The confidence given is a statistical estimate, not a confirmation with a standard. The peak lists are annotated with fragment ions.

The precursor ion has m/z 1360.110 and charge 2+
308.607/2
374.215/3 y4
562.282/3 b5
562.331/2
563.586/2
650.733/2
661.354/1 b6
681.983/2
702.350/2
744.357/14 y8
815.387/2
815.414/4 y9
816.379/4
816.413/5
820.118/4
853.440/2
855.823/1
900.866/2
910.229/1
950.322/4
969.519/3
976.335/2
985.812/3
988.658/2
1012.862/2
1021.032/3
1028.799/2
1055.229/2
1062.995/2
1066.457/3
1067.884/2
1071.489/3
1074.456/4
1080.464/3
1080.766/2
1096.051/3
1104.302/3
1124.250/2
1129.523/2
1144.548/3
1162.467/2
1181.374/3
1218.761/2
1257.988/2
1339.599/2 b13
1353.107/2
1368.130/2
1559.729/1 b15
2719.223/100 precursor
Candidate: IYGEVVGYAANSDGYDMVAPSGEGAAR
Confidence: very likely, 90%
Could also be: none in contention
Mods: none
Formula: C117H175N31O42S
Calculated monoisotopic mass: 2718.2232 Da
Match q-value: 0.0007
From protein: 3-oxoacyl-[acyl-carrier-protein] synthase 1 (CCNA_03835, A0A0H3CCM3)
Protein positions: 251-277
Taxon: Caulobacter vibrioides
Neutral mass: 2718.205 Da

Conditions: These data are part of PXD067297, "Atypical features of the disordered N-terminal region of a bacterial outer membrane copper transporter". Origin (species): Caulobacter vibrioides NA1000. Digestion enzyme: trypsin. Mass spectrometer: timsTOF Pro.